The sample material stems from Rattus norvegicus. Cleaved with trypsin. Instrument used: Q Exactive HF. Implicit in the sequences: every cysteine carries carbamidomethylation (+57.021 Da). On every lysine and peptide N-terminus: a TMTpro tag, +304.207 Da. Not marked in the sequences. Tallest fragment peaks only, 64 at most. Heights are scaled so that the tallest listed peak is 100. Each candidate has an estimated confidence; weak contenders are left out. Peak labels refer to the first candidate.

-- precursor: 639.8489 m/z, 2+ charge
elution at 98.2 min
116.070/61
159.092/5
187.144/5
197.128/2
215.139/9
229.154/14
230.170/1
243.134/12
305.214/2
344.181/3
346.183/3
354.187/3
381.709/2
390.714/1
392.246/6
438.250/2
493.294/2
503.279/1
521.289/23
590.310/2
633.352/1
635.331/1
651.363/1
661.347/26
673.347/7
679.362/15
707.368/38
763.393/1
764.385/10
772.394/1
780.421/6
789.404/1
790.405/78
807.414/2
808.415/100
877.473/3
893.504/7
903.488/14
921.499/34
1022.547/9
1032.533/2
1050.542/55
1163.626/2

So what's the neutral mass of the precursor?
The neutral mass is 1277.683 Da, from (m/z − 1.00728) × 2.

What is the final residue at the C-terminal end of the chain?
Proline, i.e. P.

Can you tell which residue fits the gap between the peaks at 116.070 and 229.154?
They sit 113.084 apart, and that matches leucine or isoleucine (L/I) (residue mass 113.084).

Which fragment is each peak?
* 116.070 = y1 +P
* 229.154 = y2 +L
* 392.246 = b1 +S
* 521.289 = b2 +E
* 707.368 = b3 +W
* 808.415 = b4 +T
* 921.499 = b5 +L
* 1050.542 = b6 +E
* 1163.626 = b7 +L
* 503.279 = b2-H2O
* 790.405 = b4-H2O
* 903.488 = b5-H2O
* 1032.533 = b6-H2O
* 493.294 = a2
* 780.421 = a4
* 893.504 = a5
* 1022.547 = a6
* 187.144 = internal TL-CO
* 197.128 = internal TL-H2O
* 215.139 = internal TL
* 243.134 = internal LE
* 344.181 = internal TLE
* 159.092 = imm(W)
* 305.214 = intact tag

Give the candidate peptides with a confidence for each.
SEWTLELP (almost certain, 99%)

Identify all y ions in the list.
y1 and y2.

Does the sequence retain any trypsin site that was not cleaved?
No missed cleavages.

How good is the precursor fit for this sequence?
Computed m/z 639.8487, giving +0.3 ppm error.

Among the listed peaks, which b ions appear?
b1, b2, b3, b4, b5, b6 and b7.